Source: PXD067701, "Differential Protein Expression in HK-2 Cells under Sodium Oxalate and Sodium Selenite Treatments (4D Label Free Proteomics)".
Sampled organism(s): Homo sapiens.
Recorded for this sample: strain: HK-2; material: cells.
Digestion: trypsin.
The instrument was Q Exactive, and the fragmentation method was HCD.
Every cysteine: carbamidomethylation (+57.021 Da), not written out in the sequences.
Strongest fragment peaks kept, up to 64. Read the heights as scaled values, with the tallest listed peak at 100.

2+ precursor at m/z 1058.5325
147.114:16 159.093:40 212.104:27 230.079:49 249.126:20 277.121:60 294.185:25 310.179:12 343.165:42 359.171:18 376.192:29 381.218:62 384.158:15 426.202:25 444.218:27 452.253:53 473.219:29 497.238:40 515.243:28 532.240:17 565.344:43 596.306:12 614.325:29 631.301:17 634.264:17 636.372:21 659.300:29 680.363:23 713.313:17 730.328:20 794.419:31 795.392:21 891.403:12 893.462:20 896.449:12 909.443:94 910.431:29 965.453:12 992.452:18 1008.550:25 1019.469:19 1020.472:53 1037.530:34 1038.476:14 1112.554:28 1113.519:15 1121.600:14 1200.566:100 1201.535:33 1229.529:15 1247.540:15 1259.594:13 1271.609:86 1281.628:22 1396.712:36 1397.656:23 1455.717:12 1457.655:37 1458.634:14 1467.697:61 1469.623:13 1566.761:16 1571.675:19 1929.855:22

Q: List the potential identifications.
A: FEVSSVADCLDSAVALAAYK
Confidence in the match: 0.99

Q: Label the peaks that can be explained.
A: [(147.114, "y1 +K"), (310.179, "y2 +Y"), (381.218, "y3 +A"), (452.253, "y4 +A"), (565.344, "y5 +L"), (636.372, "y6 +A"), (1008.550, "y10"), (1121.600, "y11 +L"), (1281.628, "y12 +C"), (1396.712, "y13 +D"), (1467.697, "y14 +A"), (1566.761, "y15 +V"), (277.121, "b2 +FE"), (376.192, "b3 +V"), (532.240, "b5-H2O"), (631.301, "b6-H2O"), (249.126, "a2")]

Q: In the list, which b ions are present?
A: b2 and b3.

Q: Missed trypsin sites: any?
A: Missed cleavages: none.

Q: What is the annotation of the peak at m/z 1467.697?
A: The peak at m/z 1467.697 is the ion y14, which here means the last 14 residues (ADCLDSAVALAAYK), charge 1+.

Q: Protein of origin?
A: Peroxisomal acyl-coenzyme A oxidase 3 (ACOX3, O15254), residues 500 to 519.